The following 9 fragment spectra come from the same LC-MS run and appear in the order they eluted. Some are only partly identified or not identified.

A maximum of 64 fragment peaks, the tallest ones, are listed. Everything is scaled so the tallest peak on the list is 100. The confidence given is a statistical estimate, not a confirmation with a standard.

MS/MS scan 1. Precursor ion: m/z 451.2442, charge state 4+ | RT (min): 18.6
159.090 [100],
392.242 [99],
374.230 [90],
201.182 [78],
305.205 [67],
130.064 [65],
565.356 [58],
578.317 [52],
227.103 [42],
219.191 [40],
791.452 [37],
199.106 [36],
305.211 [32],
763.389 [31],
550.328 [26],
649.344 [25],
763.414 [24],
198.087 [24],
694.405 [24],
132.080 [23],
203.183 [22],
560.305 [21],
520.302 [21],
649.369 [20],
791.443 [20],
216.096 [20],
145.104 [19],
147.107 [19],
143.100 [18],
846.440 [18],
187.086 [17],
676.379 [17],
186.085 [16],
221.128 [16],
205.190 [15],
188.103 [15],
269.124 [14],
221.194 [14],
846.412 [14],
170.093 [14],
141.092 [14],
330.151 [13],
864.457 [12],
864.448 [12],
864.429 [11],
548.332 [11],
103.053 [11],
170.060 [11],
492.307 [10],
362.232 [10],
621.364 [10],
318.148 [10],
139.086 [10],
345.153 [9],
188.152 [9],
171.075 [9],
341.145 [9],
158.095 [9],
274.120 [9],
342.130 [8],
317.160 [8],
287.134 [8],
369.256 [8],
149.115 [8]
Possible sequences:
1. (+304.21)-SWANTFPENK(+304.21) (prob. 99%)
Fragment assignments: 159.090 imm. W | 392.242 b1 | 565.356 y2 | 578.317 b2 | 791.452 y4 | 305.211 tag ion | 550.328 a2 | 763.414 b4 | 694.405 y3 | 560.305 b2-18 | 649.369 b3 | 846.440 b5-18 | 269.124 int. ANT-18 | 864.448 b5 | 548.332 y2-17 | 621.364 a3 | 341.145 int. PEN | 287.134 int. ANT

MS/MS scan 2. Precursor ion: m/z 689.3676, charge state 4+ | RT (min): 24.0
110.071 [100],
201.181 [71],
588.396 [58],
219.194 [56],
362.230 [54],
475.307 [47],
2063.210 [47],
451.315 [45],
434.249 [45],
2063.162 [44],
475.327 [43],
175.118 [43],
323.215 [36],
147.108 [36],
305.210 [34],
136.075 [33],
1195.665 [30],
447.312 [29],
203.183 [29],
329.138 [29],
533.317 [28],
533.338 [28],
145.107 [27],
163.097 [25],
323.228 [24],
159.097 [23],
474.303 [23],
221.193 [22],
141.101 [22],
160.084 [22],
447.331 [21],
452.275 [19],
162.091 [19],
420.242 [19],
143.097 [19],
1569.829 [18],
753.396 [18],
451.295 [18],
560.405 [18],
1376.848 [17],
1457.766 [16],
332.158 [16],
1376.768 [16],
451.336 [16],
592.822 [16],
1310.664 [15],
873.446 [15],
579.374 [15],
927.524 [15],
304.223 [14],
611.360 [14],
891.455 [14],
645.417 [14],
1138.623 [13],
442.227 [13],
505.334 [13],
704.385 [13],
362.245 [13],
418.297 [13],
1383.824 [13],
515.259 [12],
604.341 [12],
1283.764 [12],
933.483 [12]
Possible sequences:
1. (+304.21)-GLLHSDQELFK(+304.21)GNNSESDR (prob. 90%)
Fragment assignments: 110.071 imm. H | 588.396 b3 | 362.230 b1 | 475.327 b2 | 175.118 y1 | 447.331 a2 | 560.405 a3 | 592.822 b8^2+ | 1310.664 y9 | 927.524 b6

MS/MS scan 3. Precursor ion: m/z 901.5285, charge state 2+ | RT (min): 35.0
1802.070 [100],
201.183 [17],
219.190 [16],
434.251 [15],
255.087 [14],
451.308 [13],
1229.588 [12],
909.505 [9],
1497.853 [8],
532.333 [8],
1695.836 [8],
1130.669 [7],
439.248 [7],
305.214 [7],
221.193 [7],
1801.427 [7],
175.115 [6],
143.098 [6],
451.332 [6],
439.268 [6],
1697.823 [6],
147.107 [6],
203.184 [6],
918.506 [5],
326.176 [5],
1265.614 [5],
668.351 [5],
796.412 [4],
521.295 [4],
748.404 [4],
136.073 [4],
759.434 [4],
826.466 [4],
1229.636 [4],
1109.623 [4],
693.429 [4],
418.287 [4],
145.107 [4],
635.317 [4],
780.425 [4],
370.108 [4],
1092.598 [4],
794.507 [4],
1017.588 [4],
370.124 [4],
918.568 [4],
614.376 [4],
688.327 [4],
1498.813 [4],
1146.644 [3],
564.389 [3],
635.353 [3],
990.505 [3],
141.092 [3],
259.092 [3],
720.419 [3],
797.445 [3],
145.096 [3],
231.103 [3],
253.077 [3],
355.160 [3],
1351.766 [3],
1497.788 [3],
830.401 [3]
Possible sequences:
1. (+304.21)-EFSQLVTEIK(+304.21) (prob. 90%)
Fragment assignments: 1802.070 precursor | 434.251 b1 | 909.505 b5 | 305.214 tag ion | 668.351 b3 | 796.412 b4 | 1109.623 b7 | 1092.598 b7-17 | 794.507 y4 | 1351.766 b9

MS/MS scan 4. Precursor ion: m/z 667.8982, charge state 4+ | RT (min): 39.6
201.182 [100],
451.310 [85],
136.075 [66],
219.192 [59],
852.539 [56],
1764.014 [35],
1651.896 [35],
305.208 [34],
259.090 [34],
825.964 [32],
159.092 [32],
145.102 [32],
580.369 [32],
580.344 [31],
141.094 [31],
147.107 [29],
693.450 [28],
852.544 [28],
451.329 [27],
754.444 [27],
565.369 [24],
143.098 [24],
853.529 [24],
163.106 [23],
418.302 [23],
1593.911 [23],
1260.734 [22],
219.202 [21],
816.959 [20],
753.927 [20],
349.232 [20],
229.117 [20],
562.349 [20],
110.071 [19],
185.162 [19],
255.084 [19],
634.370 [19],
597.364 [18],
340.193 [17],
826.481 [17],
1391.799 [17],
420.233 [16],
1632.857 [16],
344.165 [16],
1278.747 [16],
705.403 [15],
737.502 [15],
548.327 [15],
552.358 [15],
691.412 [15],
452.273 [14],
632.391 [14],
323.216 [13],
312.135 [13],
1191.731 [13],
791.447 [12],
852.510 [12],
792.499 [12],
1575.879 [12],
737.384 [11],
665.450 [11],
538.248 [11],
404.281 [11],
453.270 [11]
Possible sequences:
1. (+304.21)-K(+304.21)DPLESIDSGLLVIEK(+304.21) (prob. 99%)
Fragment assignments: 451.310 y1 | 852.539 b2 | 1764.014 b11 | 825.964 b10^2+ | 580.369 y2 | 693.450 y3 | 1593.911 b9 | 1260.734 b6-18 | 816.959 b10-18^2+ | 753.927 b8^2+ | 562.349 y2-18 | 1278.747 b6 | 737.502 b1 | 1191.731 b5 | 792.499 y4 | 1575.879 b9-18

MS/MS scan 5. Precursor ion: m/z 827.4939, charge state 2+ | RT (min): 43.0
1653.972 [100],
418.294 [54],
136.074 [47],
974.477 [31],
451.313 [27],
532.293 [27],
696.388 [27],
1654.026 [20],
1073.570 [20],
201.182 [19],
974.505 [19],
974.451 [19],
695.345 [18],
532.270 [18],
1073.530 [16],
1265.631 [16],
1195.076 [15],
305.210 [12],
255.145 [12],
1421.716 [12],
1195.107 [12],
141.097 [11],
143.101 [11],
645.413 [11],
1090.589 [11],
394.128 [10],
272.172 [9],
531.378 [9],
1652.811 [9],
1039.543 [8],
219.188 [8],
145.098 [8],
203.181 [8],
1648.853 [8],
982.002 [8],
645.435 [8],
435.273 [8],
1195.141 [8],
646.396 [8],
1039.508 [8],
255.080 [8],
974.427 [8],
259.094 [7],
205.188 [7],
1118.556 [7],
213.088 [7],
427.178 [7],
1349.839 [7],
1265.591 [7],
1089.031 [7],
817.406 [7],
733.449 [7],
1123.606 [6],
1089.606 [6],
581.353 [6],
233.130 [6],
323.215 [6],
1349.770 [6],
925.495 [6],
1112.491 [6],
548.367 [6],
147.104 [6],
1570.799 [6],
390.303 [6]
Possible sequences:
1. (+304.21)-LLDSIEDLK(+304.21) (prob. 90%)
Fragment assignments: 1653.972 precursor | 418.294 b1 | 451.313 y1 | 305.210 tag ion | 1090.589 b7 | 531.378 b2 | 646.396 b3 | 1123.606 y7 | 390.303 a1

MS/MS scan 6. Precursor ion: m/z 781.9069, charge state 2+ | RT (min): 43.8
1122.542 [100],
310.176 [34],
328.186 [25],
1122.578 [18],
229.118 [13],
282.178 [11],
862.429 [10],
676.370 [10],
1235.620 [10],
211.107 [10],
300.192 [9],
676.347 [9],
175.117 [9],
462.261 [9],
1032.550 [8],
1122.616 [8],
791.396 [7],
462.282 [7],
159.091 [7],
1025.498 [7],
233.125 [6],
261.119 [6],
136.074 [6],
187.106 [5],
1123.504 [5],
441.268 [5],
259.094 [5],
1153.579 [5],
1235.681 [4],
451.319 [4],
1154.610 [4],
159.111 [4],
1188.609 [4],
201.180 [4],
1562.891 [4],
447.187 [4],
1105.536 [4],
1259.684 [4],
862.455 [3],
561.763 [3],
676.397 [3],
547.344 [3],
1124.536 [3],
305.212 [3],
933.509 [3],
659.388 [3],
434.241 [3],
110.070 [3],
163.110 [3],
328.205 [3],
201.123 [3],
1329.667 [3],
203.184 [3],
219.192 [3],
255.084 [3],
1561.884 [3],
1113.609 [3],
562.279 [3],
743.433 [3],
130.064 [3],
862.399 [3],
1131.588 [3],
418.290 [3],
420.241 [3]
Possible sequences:
1. (+42.01)-VSVLPYADVDSSLR (prob. 99%)
Fragment assignments: 1122.542 y10 | 310.176 b3-18 | 328.186 b3 | 229.118 b2 | 862.429 y8 | 676.370 y6 | 1235.620 y11 | 211.107 b2-18 | 300.192 a3 | 175.117 y1 | 462.261 y4 | 791.396 y7 | 1025.498 y9 | 136.074 imm. Y | 187.106 int. SV | 441.268 b4 | 159.111 int. SV-28 | 447.187 int. PYAD | 1105.536 y10-17 | 201.123 a2

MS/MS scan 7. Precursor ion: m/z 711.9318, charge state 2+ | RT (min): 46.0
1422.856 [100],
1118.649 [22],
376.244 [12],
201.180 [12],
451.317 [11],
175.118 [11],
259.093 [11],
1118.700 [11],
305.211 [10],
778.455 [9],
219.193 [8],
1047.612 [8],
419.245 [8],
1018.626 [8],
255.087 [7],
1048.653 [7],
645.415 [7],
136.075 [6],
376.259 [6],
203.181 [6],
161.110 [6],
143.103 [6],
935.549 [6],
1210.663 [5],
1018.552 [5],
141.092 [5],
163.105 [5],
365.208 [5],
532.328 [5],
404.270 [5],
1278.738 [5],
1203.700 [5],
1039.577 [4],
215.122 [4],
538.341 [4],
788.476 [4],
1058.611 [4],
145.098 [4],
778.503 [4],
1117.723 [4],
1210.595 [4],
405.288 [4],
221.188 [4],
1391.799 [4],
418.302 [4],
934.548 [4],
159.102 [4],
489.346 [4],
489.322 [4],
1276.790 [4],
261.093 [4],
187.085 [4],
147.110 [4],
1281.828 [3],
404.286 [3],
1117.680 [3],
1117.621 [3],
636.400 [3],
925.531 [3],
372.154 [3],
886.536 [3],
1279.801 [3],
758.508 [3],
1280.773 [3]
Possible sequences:
1. (+304.21)-ALFGIELISR (prob. 90%)
Fragment assignments: 1422.856 precursor | 376.244 b1 | 175.118 y1 | 305.211 tag ion | 1047.612 y9 | 1048.653 b7 | 935.549 b6 | 934.548 y8 | 636.400 b3

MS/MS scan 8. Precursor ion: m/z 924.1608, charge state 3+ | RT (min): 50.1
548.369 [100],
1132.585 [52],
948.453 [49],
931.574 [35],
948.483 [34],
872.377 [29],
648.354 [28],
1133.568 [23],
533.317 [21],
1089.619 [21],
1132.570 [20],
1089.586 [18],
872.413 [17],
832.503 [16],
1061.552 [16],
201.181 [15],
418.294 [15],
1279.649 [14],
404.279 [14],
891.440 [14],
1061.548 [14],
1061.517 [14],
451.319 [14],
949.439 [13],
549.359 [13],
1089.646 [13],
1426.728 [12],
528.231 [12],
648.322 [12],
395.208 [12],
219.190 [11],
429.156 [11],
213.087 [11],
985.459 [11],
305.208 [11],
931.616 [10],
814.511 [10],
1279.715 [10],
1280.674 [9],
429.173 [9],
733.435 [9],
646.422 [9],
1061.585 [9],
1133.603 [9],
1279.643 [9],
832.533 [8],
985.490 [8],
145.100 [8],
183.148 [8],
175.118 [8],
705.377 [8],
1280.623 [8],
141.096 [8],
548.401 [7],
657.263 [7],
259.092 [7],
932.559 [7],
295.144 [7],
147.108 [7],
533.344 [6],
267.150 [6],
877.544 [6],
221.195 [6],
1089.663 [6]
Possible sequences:
1. (+304.21)-VLESVVPISDDEVVLGQYEGYR (prob. 90%)
Fragment assignments: 931.574 b6 | 872.377 y7 | 832.503 b5 | 404.279 b1 | 648.322 y11-17^2+ | 985.459 y8 | 733.435 b4 | 175.118 y1

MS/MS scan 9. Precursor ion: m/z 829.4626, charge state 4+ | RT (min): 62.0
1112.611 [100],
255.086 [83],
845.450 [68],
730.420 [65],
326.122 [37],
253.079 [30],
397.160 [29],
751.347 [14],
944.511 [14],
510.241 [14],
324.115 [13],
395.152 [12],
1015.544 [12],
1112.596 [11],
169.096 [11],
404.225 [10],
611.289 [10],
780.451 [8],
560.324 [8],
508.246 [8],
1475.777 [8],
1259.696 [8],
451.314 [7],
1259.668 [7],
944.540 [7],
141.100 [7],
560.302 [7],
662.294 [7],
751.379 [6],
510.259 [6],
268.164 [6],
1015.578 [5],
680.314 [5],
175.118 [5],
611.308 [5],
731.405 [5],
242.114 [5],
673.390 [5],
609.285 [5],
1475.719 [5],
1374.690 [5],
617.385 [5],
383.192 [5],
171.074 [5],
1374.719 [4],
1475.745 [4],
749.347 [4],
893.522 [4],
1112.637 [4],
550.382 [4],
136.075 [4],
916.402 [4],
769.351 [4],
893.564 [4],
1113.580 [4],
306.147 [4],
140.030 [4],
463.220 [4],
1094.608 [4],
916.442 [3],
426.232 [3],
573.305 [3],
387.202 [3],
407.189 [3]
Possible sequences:
1. (+304.21)-LAQYILQVTGESIDPDTLFDIQVK(+304.21) (prob. 60%)
Fragment assignments: 845.450 y12-18^2+ | 780.451 b4 | 451.314 y1 | 1259.668 y20-17^2+ | 731.405 y10-18^2+ | 617.385 b3 | 893.522 b5 | 550.382 y2 | 136.075 imm. Y

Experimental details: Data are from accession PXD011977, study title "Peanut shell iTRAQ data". Source organism: Arachis hypogaea. Sample details: run type: fraction series; material: shell; extract: high-pH reversed-phase peptide fraction; itraq channels: mixed treatment conditions. The proteins underwent trypsin digestion. The instrument used was TripleTOF 5600.